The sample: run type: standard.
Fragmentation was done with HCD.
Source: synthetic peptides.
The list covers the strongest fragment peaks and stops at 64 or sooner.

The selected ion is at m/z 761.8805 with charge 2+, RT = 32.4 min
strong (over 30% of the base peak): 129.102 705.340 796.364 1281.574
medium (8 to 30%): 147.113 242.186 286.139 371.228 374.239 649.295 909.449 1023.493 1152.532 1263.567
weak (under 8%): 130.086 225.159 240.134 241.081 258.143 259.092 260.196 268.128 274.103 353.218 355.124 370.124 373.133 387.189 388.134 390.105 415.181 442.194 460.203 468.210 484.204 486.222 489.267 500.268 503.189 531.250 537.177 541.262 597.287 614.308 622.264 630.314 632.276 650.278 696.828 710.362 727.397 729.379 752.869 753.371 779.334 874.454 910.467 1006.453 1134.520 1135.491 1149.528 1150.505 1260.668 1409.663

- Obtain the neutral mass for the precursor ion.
  The expression (m/z − 1.00728) × 2 evaluates to 1521.746 Da.

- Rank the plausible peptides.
  IKEENLFC(+57.02)DNIK
Estimated probability: 99%
Other candidates: none found

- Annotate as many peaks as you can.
  147.11 y1+; 260.20 y2+; 374.24 y3+; 489.27 y4+; 649.30 y5+; 796.36 y6+; 909.45 y7+; 1023.49 y8+; 1152.53 y9+; 1281.57 y10+; 1409.66 y11+; 705.34 y11++; 242.19 b2+; 371.23 b3+; 500.27 b4+; 614.31 b5+; 727.40 b6+; 1149.53 b9+; 1263.57 b10+; 129.10 y1-H2O+; 130.09 y1-NH3+; 779.33 y6-NH3+; 1006.45 y8-NH3+; 1134.52 y9-H2O+; 696.83 y11-NH3++; 225.16 b2-NH3+; 353.22 b3-H2O+; 597.29 b5-NH3+; 710.36 b6-NH3+; 752.87 precursor-H2O++; 753.37 precursor-NH3++; 240.13 int KE-H2O; 241.08 int EE-H2O; 258.14 int KE; 259.09 int EE; 355.12 int EEN-H2O; 373.13 int EEN; 387.19 int KEE; 390.11 int C(+57.02)DN; 486.22 int EENL; 503.19 int C(+57.02)DNI; 537.18 int FC(+57.02)DN

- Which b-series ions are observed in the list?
  b2, b3, b4, b5, b6, b9 and b10.

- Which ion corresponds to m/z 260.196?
  mz=260.196; ion=y2+; description=the last 2 residues (IK), charge 1+

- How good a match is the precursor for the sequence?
  Calculated m/z 761.8821 implies an error of -2.2 ppm.

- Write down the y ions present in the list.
  y1, y2, y3, y4, y5, y6, y7, y8, y9, y10 and y11.